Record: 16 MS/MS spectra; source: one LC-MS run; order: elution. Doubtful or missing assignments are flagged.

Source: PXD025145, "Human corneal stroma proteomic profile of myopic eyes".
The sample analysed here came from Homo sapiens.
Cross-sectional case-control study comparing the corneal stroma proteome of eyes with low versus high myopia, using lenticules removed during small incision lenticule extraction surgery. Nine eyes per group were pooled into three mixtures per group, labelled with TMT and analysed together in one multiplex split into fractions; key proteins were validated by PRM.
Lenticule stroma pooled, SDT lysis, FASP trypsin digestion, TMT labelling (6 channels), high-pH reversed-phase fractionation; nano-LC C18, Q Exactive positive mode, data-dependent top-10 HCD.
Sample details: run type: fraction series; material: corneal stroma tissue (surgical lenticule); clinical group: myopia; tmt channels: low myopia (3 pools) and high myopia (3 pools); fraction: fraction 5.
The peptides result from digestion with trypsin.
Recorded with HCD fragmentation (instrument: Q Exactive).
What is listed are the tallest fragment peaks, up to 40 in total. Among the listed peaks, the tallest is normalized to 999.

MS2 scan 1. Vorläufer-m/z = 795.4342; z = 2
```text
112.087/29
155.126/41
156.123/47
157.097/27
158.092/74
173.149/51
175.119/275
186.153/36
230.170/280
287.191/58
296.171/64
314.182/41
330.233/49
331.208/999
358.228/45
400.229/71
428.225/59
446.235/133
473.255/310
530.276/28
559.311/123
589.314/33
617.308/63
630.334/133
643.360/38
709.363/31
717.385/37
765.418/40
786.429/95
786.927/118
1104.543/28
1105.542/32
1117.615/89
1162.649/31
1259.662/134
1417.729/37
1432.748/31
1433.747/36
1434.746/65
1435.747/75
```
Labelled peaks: 112.087 [imm. R-NH3], 157.097 [internal-GV], 158.092 [y1-NH3], 175.119 [y1], 230.170 [intact tag], 287.191 [b1], 314.182 [y3-NH3], 330.233 [a2], 331.208 [y3], 358.228 [b2], 428.225 [y4-H2O], 446.235 [y4], 473.255 [b3], 530.276 [b4], 559.311 [y9++], 589.314 [a5], 617.308 [b5], 630.334 [b9++], 643.360 [internal-P(ox)GK(tmt)D], 786.429 [parent-H2O++], 786.927 [parent-NH3++], 1117.615 [y9], 1259.662 [b9]
Top hit: (tmt)-GADGSP(ox)GK(tmt)DGVR, probability 75%

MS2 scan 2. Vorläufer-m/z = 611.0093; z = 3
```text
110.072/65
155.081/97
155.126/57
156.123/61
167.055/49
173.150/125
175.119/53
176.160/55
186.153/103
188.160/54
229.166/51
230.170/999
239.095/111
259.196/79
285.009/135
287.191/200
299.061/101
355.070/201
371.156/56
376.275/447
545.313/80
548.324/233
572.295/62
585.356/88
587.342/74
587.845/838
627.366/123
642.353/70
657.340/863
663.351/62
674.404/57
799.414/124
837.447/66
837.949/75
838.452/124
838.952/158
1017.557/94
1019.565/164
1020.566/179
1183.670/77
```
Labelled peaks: 155.081 [internal-PG], 230.170 [intact tag], 259.196 [a1], 287.191 [b1], 371.156 [internal-PTGD], 376.275 [y1], 548.324 [y3], 587.845 [y7++], 627.366 [internal-DPGK(tmt)], 642.353 [b9++], 657.340 [b5], 663.351 [y4], 799.414 [internal-PGK(tmt)N(deam)GD]
Top hit: (tmt)-GPTGDPGK(tmt)N(deam)GDK(tmt), probability 80%

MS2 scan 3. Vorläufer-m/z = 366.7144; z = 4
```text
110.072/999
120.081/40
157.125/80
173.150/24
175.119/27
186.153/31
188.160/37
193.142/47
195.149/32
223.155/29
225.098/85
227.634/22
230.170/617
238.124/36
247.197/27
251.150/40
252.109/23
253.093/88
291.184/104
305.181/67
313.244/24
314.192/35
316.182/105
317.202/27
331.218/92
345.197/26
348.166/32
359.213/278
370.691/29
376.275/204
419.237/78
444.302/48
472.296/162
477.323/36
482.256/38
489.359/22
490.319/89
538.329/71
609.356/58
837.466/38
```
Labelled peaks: 110.072 [imm. H], 223.155 [internal-LH-CO], 225.098 [internal-DH-CO], 230.170 [intact tag], 251.150 [internal-LH], 252.109 [internal-HN], 253.093 [internal-DH], 305.181 [b3++], 314.192 [y3++], 331.218 [a1], 359.213 [b1], 376.275 [y1], 419.237 [b5++], 444.302 [a2], 472.296 [b2], 490.319 [y2], 609.356 [b3], 837.466 [b5]
Top hit: (tmt)-ELHLDHNK(tmt), probability 99%
Precursor mass error: -0.9 ppm | Share of listed intensity explained: 77%

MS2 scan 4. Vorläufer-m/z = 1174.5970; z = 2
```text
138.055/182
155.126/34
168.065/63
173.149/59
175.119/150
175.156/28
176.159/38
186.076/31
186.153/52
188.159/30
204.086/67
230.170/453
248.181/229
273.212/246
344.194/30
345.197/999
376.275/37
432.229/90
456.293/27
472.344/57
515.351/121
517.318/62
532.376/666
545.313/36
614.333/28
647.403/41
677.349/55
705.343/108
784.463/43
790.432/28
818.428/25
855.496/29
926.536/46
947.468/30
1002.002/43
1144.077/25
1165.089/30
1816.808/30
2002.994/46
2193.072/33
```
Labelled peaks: 175.119 [y1], 230.170 [intact tag], 345.197 [b1], 432.229 [b2], 515.351 [y2-NH3], 517.318 [a3], 532.376 [y2], 545.313 [b3], 647.403 [y3], 677.349 [a4], 705.343 [b4], 784.463 [y4], 790.432 [a5], 818.428 [b5], 855.496 [y5], 926.536 [y6], 947.468 [b6], 1002.002 [y15++], 1165.089 [parent-H2O++], 2002.994 [y15]
Top hit: (tmt)-N(deam)SLC(cam)IENSC(cam)IAAHDK(tmt)R via the M+1 peak, probability 90%
Share of listed intensity explained: 70%

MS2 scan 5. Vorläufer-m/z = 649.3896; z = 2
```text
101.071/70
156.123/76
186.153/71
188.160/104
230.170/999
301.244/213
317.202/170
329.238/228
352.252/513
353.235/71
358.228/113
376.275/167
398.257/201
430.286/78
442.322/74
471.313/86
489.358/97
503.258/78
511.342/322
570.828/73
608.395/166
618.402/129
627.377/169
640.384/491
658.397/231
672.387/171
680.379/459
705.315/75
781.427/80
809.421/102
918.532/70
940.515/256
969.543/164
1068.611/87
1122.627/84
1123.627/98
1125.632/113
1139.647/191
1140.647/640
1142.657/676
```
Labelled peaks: 230.170 [intact tag], 301.244 [a1], 329.238 [b1], 376.275 [y1], 442.322 [b2], 489.358 [y2], 640.384 [y3], 658.397 [b4], 781.427 [a5], 809.421 [b5], 969.543 [y6]
Top hit: (tmt)-VLTDELK(tmt) and a sodium ion in place of a proton (+21.982 Da), position not fixed by the fragments, probability 90%

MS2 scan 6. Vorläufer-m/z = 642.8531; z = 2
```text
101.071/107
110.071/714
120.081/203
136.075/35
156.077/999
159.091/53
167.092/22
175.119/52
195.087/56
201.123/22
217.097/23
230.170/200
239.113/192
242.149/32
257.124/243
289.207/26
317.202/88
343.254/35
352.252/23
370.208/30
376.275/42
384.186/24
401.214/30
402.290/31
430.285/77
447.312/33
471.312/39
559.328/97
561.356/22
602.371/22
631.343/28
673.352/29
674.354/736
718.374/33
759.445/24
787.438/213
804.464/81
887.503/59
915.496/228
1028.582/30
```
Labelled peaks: 101.071 [imm. Q], 110.071 [imm. H], 156.077 [y1], 230.170 [intact tag], 239.113 [y2-H2O], 242.149 [internal-LQ], 257.124 [y2], 289.207 [a1], 317.202 [b1], 370.208 [y3], 402.290 [a2], 430.285 [b2], 559.328 [b3], 674.354 [b4], 759.445 [a5], 787.438 [b5], 887.503 [a6], 915.496 [b6], 1028.582 [b7]
Top hit: (tmt)-SLEDLQLTH, probability 99%
Precursor mass error: -0.6 ppm | Share of listed intensity explained: 82%

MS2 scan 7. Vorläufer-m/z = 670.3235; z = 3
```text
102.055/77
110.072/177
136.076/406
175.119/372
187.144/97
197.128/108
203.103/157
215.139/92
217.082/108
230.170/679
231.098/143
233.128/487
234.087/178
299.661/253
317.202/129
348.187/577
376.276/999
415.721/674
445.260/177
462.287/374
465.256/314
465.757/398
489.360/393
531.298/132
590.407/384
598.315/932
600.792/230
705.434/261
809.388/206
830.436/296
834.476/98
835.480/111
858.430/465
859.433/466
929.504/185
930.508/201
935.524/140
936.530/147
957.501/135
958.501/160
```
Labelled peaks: 102.055 [imm. E], 110.072 [imm. H], 136.076 [imm. Y], 175.119 [y1], 230.170 [intact tag], 531.298 [b3], 600.792 [y10++], 809.388 [b5]
Top hit: (tmt)-TAEYDVAYGESHLFR with a sodium ion in place of a proton (+21.982 Da) (unlocalised), probability 25%

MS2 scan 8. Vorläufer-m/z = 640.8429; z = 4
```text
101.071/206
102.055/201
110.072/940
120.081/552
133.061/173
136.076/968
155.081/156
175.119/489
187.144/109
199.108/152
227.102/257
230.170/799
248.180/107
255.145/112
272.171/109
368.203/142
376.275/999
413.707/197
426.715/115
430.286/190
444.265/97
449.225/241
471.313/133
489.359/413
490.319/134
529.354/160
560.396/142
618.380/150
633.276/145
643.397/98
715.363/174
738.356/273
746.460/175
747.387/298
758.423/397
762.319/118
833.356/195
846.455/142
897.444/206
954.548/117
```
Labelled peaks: 102.055 [imm. E], 110.072 [imm. H], 136.076 [imm. Y], 230.170 [intact tag], 376.275 [y1], 413.707 [b5++], 449.225 [b6++], 489.359 [y2], 560.396 [y3], 746.460 [y5], 897.444 [b6]
Top hit: (tmt)-HIDC(cam)AAIYGNEPEIGEALK(tmt) via the M+2 peak, probability 85%
Share of listed intensity explained: 49%

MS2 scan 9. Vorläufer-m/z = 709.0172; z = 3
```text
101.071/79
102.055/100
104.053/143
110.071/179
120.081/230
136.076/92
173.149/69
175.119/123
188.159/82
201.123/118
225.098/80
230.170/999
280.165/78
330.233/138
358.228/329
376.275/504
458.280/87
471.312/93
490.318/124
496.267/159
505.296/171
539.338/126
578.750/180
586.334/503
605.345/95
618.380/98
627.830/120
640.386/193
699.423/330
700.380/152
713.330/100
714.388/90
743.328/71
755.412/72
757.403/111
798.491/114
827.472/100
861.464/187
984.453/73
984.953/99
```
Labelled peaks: 101.071 [imm. Q], 104.053 [imm. M], 136.076 [imm. Y], 230.170 [intact tag], 330.233 [a1], 358.228 [b1], 376.275 [y1], 471.312 [b2], 539.338 [y2], 640.386 [y3], 700.380 [b5], 713.330 [y10++], 755.412 [y4], 757.403 [b6]
Top hit: (tmt)-QIGGDGMMDITDTYK(tmt) with a sodium ion in place of a proton (+21.982 Da) (unlocalised), probability 90%

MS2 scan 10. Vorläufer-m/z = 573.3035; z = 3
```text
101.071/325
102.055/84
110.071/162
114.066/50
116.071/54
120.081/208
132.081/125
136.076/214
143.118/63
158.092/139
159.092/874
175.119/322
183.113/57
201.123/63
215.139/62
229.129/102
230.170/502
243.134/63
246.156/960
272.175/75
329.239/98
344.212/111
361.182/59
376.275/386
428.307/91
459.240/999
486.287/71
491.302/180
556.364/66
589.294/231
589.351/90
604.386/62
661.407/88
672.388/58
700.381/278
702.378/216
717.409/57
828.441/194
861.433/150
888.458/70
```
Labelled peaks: 101.071 [imm. Q], 102.055 [imm. E], 158.092 [y1-NH3], 159.092 [imm. W], 175.119 [y1], 215.139 [internal-IE-CO], 229.129 [y2-NH3], 230.170 [intact tag], 243.134 [internal-IE], 246.156 [y2], 344.212 [b1], 361.182 [y3], 459.240 [b2], 589.294 [y5], 672.388 [a4], 700.381 [b4], 702.378 [y6], 828.441 [b5], 888.458 [y7]
Top hit: (tmt)-NDLQQWIEVDAR via the M+2 peak, probability 99%
Share of listed intensity explained: 70%

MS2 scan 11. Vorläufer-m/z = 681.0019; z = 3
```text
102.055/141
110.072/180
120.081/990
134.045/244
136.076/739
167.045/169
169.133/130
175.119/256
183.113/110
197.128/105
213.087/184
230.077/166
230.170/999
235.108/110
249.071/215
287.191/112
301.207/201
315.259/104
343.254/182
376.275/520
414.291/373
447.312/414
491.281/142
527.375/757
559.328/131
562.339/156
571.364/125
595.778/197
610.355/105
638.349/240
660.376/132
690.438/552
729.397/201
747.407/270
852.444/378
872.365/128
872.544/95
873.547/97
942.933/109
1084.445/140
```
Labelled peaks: none made
Top hit: no peptide assigned

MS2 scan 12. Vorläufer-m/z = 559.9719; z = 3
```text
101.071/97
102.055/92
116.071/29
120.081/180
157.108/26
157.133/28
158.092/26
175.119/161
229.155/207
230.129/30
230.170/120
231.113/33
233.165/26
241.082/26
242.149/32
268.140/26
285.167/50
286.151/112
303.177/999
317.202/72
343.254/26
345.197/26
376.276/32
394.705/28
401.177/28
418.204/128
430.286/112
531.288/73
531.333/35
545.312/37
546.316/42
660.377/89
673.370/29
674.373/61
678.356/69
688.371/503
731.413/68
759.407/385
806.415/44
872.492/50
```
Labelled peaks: 101.071 [imm. Q], 102.055 [imm. E], 120.081 [imm. F], 157.108 [y1-H2O], 158.092 [y1-NH3], 175.119 [y1], 230.170 [intact tag], 242.149 [internal-IQ], 285.167 [y2-H2O], 286.151 [y2-NH3], 303.177 [y2], 317.202 [b1], 401.177 [y3-NH3], 418.204 [y3], 430.286 [b2], 531.288 [y4], 531.333 [a3], 660.377 [a4], 678.356 [y5], 688.371 [b4], 731.413 [a5], 759.407 [b5], 806.415 [y6], 872.492 [b6]
Top hit: (tmt)-SLEEAIQFIN(deam)QR, probability 99%
Precursor mass error: +0.1 ppm | Share of listed intensity explained: 84%

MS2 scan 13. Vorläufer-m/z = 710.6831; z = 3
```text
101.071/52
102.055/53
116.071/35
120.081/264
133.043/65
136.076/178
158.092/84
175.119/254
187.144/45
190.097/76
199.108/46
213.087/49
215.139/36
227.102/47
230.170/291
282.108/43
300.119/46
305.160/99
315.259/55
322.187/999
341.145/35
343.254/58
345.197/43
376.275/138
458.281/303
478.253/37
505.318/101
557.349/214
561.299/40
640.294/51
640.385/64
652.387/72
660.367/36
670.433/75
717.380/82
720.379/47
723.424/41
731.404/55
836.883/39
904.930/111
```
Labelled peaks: 102.055 [imm. E], 120.081 [imm. F], 133.043 [imm. C(cam)], 158.092 [y1-NH3], 175.119 [y1], 187.144 [internal-TL-CO], 199.108 [internal-PE-CO], 215.139 [internal-TL], 227.102 [internal-PE], 230.170 [intact tag], 305.160 [y2-NH3], 315.259 [a1], 322.187 [y2], 341.145 [internal-PEN], 343.254 [b1], 458.281 [b2], 557.349 [b3], 717.380 [b4], 836.883 [y14++]
Top hit: (tmt)-IDVC(cam)PENAEVTLTDFR, carrying a sodium ion in place of a proton (+21.982 Da) at an undetermined site, probability 40%

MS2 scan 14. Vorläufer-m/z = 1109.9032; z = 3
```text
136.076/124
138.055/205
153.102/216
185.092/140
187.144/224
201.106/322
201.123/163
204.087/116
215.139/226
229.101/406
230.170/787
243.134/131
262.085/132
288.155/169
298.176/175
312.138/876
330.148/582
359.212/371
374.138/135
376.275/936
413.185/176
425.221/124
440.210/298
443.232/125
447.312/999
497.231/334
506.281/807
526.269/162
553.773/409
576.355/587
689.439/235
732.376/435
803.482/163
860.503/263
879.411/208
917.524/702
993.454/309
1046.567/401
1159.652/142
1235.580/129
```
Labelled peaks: 187.144 [internal-TL-CO], 201.106 [internal-PM-CO], 201.123 [internal-VT], 215.139 [internal-TL], 229.101 [internal-PM], 230.170 [intact tag], 243.134 [internal-LE], 262.085 [internal-M(ox)N], 288.155 [internal-SVT], 298.176 [internal-VTP], 312.138 [internal-TPM-H2O], 330.148 [internal-TPM], 359.212 [b1], 374.138 [internal-PEM(ox)], 376.275 [y1], 443.232 [internal-PMTL], 447.312 [y2], 506.281 [b2], 576.355 [y3], 689.439 [y4], 732.376 [b4], 803.482 [y5], 860.503 [y6], 879.411 [b5], 917.524 [y7], 993.454 [b6], 1046.567 [y8], 1159.652 [y9], 1235.580 [b8]
Top hit: (tmt)-EFPEM(ox)NLESVTPMTLTTLEGGNLEAK(tmt) via the M+2 peak, probability 99%
Share of listed intensity explained: 83%

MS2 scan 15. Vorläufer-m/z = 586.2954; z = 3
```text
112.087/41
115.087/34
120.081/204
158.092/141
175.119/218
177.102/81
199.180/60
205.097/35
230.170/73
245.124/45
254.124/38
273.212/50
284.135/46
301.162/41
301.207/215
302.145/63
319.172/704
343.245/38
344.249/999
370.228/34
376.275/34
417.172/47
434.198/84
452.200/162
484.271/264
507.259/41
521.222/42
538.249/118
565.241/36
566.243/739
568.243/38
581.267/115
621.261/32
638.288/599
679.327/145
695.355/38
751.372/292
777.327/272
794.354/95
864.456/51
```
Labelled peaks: 112.087 [imm. R-NH3], 120.081 [imm. F], 158.092 [y1-NH3], 175.119 [y1], 177.102 [internal-GF-CO], 205.097 [internal-GF], 230.170 [intact tag], 245.124 [y2-NH3], 273.212 [a1], 301.162 [y3-H2O], 301.207 [b1], 302.145 [y3-NH3], 319.172 [y3], 417.172 [y4-NH3], 434.198 [y4], 452.200 [b2], 538.249 [a3], 566.243 [b3], 581.267 [y5], 621.261 [y6-NH3], 638.288 [y6], 679.327 [b4], 751.372 [y7], 777.327 [b5-NH3], 794.354 [b5], 864.456 [y8]
Top hit: (tmt)-AC(triox)NLDVILGFDGSR, probability 90%
Precursor mass error: -1.2 ppm | Share of listed intensity explained: 73%

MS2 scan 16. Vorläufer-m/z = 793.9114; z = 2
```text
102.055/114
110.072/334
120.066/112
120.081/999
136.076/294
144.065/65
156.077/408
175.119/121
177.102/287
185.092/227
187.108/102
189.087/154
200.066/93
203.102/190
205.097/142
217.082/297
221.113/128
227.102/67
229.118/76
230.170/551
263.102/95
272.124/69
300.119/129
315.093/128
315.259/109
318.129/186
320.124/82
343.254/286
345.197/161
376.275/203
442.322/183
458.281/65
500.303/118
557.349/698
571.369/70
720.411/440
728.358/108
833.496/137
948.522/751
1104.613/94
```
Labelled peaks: 102.055 [y1-H2O], 120.066 [y1], 120.081 [imm. F], 136.076 [imm. Y], 177.102 [internal-GF-CO], 189.087 [internal-DT-CO], 203.102 [y2-H2O], 205.097 [internal-GF], 217.082 [internal-DT], 221.113 [y2], 229.118 [internal-LD], 230.170 [intact tag], 263.102 [internal-FD], 272.124 [internal-DVG], 315.259 [a1], 318.129 [y3-H2O], 320.124 [internal-GFD], 343.254 [b1], 442.322 [b2], 557.349 [b3], 720.411 [b4], 833.496 [b5], 948.522 [b6], 1104.613 [b8]
Top hit: (tmt)-LVDYLDVGFDTT, probability 99%
Precursor mass error: +0.3 ppm | Share of listed intensity explained: 73%